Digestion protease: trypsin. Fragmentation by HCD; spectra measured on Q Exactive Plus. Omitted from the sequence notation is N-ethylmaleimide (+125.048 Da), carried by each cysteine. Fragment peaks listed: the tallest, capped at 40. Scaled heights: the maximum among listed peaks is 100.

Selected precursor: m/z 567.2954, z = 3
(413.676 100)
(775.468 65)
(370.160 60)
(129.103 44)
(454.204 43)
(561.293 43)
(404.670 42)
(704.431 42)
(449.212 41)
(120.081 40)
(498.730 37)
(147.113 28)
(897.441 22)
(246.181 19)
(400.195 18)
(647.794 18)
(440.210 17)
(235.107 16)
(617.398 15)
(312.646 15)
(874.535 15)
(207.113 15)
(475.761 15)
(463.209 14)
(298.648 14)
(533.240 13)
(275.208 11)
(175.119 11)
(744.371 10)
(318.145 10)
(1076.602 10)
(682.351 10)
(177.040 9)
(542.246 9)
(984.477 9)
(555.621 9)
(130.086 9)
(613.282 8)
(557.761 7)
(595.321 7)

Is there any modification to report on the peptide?
Modifications to report: none.

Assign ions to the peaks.
y1+: 147.113
y2+: 275.208
y6+: 617.398
y7+: 704.431
y8+: 775.468
y9+: 874.535
y11+: 1076.602
b3+: 400.195
b5++: 312.646
b6++: 370.160
b7++: 413.676
b8++: 463.209
b9++: 498.730
b10++: 542.246
b12++: 613.282
y1-H2O+: 129.103
y1-NH3+: 130.086
b7-H2O++: 404.670
b8-H2O++: 454.204
b10-H2O++: 533.240
b13-H2O++: 647.794
prec-H2O+++: 561.293

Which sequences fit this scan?
- RQDSHDSVASAASLKK (99%)
Another precursor seems to contribute: FSTNSPHDVK (2+, m/z 566.27): b2+ 235.107, y2+ 246.181, y5+ 595.321, y6+ 682.351, y8+ 897.441, y9+ 984.477